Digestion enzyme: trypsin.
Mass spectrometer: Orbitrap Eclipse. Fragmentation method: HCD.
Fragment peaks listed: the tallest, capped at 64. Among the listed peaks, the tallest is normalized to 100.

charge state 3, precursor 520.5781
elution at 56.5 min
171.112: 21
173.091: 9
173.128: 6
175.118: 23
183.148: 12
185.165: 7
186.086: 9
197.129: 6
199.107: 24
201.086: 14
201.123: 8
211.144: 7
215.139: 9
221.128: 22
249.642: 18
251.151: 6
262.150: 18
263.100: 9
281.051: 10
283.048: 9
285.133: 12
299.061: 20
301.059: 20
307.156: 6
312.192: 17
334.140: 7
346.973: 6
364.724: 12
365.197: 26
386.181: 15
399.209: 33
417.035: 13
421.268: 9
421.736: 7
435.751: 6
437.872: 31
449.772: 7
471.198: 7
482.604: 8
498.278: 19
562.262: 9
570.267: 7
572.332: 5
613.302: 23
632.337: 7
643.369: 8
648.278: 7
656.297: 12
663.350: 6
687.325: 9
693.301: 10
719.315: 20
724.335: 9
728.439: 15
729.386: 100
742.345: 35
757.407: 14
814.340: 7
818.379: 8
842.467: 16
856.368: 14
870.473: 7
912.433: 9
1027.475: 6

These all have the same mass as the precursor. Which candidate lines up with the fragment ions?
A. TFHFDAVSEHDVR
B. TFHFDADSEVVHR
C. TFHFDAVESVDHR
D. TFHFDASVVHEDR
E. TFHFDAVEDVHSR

Select E (TFHFDAVEDVHSR). The b and y ion matches total 9 for A, 7 for B, 11 for C, 7 for D and 15 for E.

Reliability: 0.99
Peak annotations: 175.12: y1 +R | 262.15: y2 +S | 399.21: y3 +H | 498.28: y4 +V | 249.64: y4 2+ | 613.30: y5 +D | 307.16: y5 2+ | 742.35: y6 +E | 1027.48: y9 +DAV | 656.30: y11 2+ +HF | 437.87: y11 3+ | 386.18: b3 +TFH | 648.28: b5 +FD | 719.32: b6 +A | 818.38: b7 +V | 693.30: b12 2+ | 724.34: y6-H2O | 221.13: a2 | 334.14: int FDA | 471.20: int HFDA